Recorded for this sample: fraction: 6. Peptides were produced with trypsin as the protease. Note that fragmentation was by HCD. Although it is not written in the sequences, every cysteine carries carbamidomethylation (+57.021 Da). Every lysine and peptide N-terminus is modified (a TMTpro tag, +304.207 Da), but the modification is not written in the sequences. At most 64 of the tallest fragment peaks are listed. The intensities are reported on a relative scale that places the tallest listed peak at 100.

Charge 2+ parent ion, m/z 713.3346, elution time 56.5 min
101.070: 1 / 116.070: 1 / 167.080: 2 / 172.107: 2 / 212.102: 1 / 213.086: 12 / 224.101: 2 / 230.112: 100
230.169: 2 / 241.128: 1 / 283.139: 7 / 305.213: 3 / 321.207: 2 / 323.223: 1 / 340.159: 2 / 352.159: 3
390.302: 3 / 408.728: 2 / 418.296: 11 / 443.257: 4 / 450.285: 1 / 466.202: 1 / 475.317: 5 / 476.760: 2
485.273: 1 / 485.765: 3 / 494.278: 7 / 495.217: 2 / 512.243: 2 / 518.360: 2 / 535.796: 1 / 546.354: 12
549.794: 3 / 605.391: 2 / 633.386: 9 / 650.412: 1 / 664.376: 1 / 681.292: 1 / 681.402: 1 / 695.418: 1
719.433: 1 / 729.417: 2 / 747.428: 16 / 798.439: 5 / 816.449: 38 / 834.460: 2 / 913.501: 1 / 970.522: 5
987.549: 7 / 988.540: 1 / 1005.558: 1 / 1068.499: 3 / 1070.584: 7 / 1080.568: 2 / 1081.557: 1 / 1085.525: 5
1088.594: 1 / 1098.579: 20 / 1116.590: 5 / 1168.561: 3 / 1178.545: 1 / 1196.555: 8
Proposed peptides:
1) LGASNS(ph)PGQPN - secure
Mods: phosphorylation on S6
Calculated monoisotopic mass: 1424.6622 Da
Precursor mass error: -5.3 ppm
Cleavages seen: 8 of 10
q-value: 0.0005
Precursor neutral mass: 1424.655 Da
Fragment ions:
101.070: 1 [imm. Q] / 116.070: 1 [?] / 167.080: 2 [?] / 172.107: 2 [?] / 212.102: 1 [y2-18] / 213.086: 12 [y2-17] / 224.101: 2 [?] / 230.112: 100 [y2]
230.169: 2 [?] / 241.128: 1 [?] / 283.139: 7 [PGQ internal] / 305.213: 3 [cleaved tag] / 321.207: 2 [?] / 323.223: 1 [?] / 340.159: 2 [y3-18] / 352.159: 3 [?]
390.302: 3 [a1] / 408.728: 2 [?] / 418.296: 11 [b1] / 443.257: 4 [?] / 450.285: 1 [?] / 466.202: 1 [?] / 475.317: 5 [b2] / 476.760: 2 [?]
485.273: 1 [?] / 485.765: 3 [?] / 494.278: 7 [?] / 495.217: 2 [y5-17] / 512.243: 2 [y5] / 518.360: 2 [a3] / 535.796: 1 [?] / 546.354: 12 [b3]
549.794: 3 [?] / 605.391: 2 [a4] / 633.386: 9 [b4] / 650.412: 1 [?] / 664.376: 1 [?] / 681.292: 1 [?] / 681.402: 1 [?] / 695.418: 1 [?]
719.433: 1 [a5] / 729.417: 2 [b5-18] / 747.428: 16 [b5] / 798.439: 5 [?] / 816.449: 38 [b6-98] / 834.460: 2 [?] / 913.501: 1 [b7-98] / 970.522: 5 [b8-98]
987.549: 7 [?] / 988.540: 1 [?] / 1005.558: 1 [?] / 1068.499: 3 [b8] / 1070.584: 7 [?] / 1080.568: 2 [?] / 1081.557: 1 [?] / 1085.525: 5 [?]
1088.594: 1 [?] / 1098.579: 20 [b9-98] / 1116.590: 5 [?] / 1168.561: 3 [a9] / 1178.545: 1 [b9-18] / 1196.555: 8 [b9]